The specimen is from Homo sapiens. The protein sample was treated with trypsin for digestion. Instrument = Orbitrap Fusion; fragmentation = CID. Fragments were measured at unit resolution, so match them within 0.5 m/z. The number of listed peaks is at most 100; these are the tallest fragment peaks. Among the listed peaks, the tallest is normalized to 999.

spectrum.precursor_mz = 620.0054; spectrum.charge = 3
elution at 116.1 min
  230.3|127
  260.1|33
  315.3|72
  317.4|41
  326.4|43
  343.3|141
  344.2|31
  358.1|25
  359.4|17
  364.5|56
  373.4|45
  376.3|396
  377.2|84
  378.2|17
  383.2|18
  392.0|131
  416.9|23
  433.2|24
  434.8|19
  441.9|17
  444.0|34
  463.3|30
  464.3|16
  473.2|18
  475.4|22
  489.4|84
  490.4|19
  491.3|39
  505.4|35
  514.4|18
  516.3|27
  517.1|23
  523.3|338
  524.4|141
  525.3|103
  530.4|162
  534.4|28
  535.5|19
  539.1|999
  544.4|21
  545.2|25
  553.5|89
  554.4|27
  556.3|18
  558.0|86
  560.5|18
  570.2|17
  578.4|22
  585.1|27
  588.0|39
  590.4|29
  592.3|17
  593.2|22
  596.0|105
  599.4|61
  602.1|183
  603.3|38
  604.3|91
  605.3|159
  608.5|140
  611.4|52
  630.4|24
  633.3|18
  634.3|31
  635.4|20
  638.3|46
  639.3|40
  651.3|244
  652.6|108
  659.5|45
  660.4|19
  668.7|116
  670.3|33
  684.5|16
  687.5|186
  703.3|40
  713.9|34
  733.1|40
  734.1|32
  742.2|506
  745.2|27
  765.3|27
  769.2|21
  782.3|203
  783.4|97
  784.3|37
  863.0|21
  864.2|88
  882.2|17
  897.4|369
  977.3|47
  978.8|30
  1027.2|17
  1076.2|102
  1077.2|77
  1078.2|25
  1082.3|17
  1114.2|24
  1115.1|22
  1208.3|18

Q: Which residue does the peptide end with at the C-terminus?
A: Lysine, i.e. K.

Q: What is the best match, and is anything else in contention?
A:
1. (tmt)-TGTLTC(cam)NVMQFK(tmt): secure

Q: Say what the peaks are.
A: 376.3 (y1); 377.2 (y1 isotope); 392.0 (y4^2+); 489.4 (b7^2+ or b3); 523.3 (y2); 524.4 (y2 isotope); 539.1 (b8^2+); 578.4 (y7^2+); 602.1 (b4); 603.3 (b4 isotope); 604.3 (b9^2+); 634.3 (y3-NH3); 651.3 (y3); 668.7 (b10^2+); 703.3 (b5); 742.2 (b11^2+); 765.3 (y4-NH3); 782.3 (y4); 783.4 (y4 isotope); 977.3 (b7)